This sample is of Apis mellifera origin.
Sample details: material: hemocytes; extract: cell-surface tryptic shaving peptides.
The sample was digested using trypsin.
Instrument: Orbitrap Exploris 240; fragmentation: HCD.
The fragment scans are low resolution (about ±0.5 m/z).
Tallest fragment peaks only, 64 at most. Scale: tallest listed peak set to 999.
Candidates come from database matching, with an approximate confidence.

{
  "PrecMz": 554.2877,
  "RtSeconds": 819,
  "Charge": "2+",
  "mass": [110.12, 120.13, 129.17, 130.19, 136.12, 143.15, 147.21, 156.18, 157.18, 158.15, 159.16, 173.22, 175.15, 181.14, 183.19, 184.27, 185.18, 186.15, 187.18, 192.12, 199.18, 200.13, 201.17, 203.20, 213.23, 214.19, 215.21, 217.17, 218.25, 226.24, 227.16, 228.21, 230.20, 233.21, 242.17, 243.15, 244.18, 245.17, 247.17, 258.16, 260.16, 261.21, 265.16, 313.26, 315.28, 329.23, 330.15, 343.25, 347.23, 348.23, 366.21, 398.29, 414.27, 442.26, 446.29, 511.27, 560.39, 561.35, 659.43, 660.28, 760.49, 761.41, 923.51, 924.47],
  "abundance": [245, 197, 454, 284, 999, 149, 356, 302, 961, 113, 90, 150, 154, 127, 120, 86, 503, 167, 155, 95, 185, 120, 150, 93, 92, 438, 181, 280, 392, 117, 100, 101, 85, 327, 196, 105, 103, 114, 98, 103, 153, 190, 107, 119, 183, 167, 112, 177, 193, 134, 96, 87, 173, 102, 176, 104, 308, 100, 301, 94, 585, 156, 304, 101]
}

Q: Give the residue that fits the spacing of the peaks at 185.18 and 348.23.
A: It works out to 163.05, which fits tyrosine (Y) (residue mass 163.06).

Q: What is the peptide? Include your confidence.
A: SPYTVNVEAK (secure, 99%)

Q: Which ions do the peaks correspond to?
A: {"129.17": "y1-H2O", "136.12": "immonium Y", "147.21": "y1", "157.18": "a2", "185.18": "b2", "201.17": "y2-NH3", "218.25": "y2", "329.23": "y3-H2O", "347.23": "y3", "348.23": "b3", "446.29": "y4", "560.39": "y5", "561.35": "y5+i", "659.43": "y6", "660.28": "y6+i", "760.49": "y7", "923.51": "y8", "924.47": "y8+i"}

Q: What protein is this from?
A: Filamin-like isoform X1 (LOC409697, A0A7M7L0I8), residues 370 to 379.

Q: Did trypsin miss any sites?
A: No missed cleavages.

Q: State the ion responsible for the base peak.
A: The ion immonium Y gives the peak at m/z 136.12; it corresponds to the immonium ion of tyrosine.